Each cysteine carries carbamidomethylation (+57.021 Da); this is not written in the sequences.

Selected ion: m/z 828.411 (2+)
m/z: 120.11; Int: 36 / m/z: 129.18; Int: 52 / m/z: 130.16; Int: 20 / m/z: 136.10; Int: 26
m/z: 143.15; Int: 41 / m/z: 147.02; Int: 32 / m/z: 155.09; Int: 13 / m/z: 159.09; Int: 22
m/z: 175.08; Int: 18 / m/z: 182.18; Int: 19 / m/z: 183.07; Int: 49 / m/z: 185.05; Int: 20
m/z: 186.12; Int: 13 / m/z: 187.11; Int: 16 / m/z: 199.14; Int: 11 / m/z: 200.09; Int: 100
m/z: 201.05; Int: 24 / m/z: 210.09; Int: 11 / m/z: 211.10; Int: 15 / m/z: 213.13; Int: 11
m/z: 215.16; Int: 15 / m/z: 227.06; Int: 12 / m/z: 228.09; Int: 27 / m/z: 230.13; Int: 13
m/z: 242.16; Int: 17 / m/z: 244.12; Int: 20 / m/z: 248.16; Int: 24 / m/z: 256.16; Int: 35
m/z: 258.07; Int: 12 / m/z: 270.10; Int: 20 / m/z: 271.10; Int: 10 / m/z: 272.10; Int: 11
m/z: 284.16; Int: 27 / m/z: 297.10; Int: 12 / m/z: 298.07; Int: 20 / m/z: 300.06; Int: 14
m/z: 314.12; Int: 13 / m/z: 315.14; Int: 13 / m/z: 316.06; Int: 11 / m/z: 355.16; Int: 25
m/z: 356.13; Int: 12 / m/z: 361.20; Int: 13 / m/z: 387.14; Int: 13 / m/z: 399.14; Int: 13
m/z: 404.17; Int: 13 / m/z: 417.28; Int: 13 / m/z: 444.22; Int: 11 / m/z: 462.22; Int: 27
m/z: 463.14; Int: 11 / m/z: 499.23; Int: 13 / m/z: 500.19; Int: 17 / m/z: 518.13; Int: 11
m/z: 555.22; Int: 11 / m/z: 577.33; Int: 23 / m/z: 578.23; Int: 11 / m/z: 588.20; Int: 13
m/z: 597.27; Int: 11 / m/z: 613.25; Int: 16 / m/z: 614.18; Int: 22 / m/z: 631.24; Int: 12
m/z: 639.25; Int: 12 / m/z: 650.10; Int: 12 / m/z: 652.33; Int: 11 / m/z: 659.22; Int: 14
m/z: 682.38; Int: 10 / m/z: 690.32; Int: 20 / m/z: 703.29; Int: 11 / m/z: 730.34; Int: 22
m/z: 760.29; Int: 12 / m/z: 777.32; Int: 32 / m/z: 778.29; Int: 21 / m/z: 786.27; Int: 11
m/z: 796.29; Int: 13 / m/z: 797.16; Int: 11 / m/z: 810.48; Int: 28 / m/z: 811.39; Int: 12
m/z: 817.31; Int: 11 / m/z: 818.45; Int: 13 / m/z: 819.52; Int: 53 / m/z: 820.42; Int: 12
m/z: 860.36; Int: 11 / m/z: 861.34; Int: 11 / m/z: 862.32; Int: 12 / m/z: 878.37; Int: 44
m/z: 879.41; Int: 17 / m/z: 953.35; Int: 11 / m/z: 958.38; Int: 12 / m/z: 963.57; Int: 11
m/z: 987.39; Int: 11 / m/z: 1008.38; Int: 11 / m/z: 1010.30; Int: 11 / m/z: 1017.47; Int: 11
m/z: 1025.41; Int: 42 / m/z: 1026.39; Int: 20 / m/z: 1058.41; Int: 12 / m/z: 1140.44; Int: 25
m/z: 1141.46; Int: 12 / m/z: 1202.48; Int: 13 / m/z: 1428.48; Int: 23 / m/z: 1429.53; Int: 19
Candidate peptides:
* QVSSNDFTSLDTLTK	0.99
Molecular formula: C70H114N18O28; Calculated monoisotopic mass: 1654.8050 Da; Matched intensity: 41%; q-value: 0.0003; Protein: threonine--tRNA ligase (A0A913WPH8); Protein positions: 215-229; Neutral mass: 1654.807 Da
Matched peaks: a2 at 200.09, parent-18^2+ at 819.52, y8 at 878.37, y9 at 1025.41, imm F at 120.11, y7 at 777.32, y1 at 147.02, y4 at 462.22, b2 at 228.09, y10 at 1140.44, y2 at 248.16, y13 at 1428.48, y5 at 577.33, b6-17 at 614.18, y9 M+1 at 1026.39, b3-17 at 298.07, y6 at 690.32, y13 M+1 at 1429.53, y8 M+1 at 879.41, b6-18 at 613.25, b2-17 at 211.10, b3 at 315.14, y3 at 361.20, b3-18 at 297.10, b6 at 631.24, y10 M+1 at 1141.46, y7-17 or b7-18 at 760.29, y4 M+1 at 463.14, y8-18 at 860.36, b2-18 at 210.09, y4-18 at 444.22, y5 M+1 at 578.23

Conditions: Material from Exaiptasia diaphana was analysed. Sample conditions: material: host tissue fraction (symbionts removed). The peptides result from digestion with trypsin. The mass spectrometer used was Orbitrap Fusion Lumos, with HCD as the fragmentation method. Low-resolution MS/MS; allow 0.5 m/z on fragment masses.